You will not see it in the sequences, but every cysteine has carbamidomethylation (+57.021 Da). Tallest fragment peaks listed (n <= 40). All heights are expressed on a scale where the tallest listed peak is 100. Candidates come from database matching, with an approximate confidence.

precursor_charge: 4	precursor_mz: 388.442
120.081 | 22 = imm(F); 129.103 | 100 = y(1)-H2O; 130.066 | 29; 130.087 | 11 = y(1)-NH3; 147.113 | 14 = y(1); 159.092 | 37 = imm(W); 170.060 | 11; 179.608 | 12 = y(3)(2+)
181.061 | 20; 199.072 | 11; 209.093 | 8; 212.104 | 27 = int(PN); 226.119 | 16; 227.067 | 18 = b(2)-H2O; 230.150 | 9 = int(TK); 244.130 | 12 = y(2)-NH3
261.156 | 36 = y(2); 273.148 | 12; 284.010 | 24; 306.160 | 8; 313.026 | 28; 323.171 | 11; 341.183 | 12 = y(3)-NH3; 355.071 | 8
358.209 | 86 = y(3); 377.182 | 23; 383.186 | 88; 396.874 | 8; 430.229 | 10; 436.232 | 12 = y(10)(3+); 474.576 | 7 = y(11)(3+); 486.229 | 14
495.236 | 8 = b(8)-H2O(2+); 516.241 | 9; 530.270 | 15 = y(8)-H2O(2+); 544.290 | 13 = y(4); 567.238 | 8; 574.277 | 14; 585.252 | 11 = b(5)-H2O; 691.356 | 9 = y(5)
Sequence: EDTKEEKFWPNK
ID confidence: 0.99
Chemical formula: C70H103N17O23
Cleavages seen: 7 of 11
Protein: Serpin B3 (SERPINB3, P29508)
Position in protein: 193-204
Observed mass: 1549.739 Da
Order not fixed by the main ion series: T3-K7

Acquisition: The origin of the sample is Homo sapiens. The protein sample was treated with trypsin for digestion. The fragments were produced by HCD.